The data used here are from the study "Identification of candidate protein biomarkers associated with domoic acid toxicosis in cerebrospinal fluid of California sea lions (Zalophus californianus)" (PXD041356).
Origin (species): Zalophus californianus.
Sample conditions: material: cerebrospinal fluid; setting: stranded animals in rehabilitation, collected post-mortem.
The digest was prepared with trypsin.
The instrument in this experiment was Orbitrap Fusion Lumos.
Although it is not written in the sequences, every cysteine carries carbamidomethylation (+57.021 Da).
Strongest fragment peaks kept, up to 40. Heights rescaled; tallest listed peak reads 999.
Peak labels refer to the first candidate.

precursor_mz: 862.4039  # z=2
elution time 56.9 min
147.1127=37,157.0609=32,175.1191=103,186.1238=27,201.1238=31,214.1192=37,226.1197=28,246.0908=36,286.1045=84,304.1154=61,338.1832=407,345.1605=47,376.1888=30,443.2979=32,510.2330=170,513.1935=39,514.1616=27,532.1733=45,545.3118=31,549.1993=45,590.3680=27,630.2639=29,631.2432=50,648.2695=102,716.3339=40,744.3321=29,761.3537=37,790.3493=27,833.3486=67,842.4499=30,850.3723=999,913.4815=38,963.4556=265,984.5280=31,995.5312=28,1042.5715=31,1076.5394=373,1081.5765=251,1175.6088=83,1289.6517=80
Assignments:
y(1) 175.1191
y(2) 338.1832
y(4) 510.2330
y(7) 850.3723
y(8) 963.4556
y(9) 1076.5394
y(10) 1175.6088
y(11) 1289.6517
b(3) 304.1154
b(5) 549.1993
b(6) 648.2695
b(7) 761.3537
y(7)-NH3 833.3486
b(2)-H2O 157.0609
b(3)-H2O 286.1045
b(5)-NH3 532.1733
b(6)-NH3 631.2432
b(7)-NH3 744.3321
internal-NV-CO 186.1238
internal-NV 214.1192
internal-PQ 226.1197
internal-MN 246.0908
internal-MNV 345.1605
internal-PQDGD 513.1935
Match: SSEMNVLIPQDGDYR
Probability: 0.99
Also possible: nothing close
Modifications: none | Formula: C72H114N20O27S | Monoisotopic mass: 1722.7883 Da | Error: +2.9 ppm | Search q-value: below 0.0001 | From protein: Adenylyl cyclase-associated protein (CAP2, A0A6J2DQX0) | Order not shown by the fragments: S1-E3, P9-D11, G12-D13